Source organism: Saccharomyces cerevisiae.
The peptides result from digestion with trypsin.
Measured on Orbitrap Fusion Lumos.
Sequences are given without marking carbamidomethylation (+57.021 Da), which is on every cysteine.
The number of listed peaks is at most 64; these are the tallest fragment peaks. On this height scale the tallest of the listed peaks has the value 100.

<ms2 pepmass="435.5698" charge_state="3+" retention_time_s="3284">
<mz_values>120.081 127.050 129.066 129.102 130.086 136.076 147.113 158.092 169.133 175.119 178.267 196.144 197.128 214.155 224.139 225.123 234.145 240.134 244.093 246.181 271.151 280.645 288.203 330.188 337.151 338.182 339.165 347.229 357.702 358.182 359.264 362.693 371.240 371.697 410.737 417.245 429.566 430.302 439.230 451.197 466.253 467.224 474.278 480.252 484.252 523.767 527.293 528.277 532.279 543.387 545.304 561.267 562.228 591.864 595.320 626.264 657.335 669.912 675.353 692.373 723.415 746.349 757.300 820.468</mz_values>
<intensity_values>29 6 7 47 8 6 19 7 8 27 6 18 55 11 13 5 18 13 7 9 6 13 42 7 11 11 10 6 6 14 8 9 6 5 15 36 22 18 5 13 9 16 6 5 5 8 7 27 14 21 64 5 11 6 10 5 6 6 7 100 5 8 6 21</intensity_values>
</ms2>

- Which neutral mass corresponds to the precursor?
  Subtract 1.00728 from the m/z and multiply the result by 3: 1303.688 Da.

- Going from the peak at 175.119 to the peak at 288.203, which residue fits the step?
  A gap of 113.084 fits leucine or isoleucine (L/I), residue mass 113.084.

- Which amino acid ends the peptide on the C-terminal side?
  R, that is, arginine.

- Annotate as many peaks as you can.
  175.12 -> y1 +R, 288.20 -> y2 +L, 417.25 -> y3 +E, 545.30 -> y4 +Q, 692.37 -> y5 +F, 820.47 -> y6 +K, 410.74 -> y6++, 532.28 -> y8++ +NE, 158.09 -> y1-NH3, 527.29 -> y4-H2O, 528.28 -> y4-NH3, 675.35 -> y5-NH3, 466.25 -> y7-H2O++, 523.77 -> y8-NH3++, 224.14 -> b2-H2O, 225.12 -> b2-NH3, 338.18 -> b3-H2O, 339.17 -> b3-NH3, 467.22 -> b4-H2O, 595.32 -> b5-H2O, 371.70 -> b6-H2O++, 214.16 -> a2, 429.57 -> p-H2O+++, 244.09 -> internal-NE, 120.08 -> imm F

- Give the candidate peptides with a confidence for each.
  QLNEKFQELR
How sure: very strong, 99%

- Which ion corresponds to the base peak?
  m/z 692.373 = y5; the last 5 residues (FQELR), charge 1+.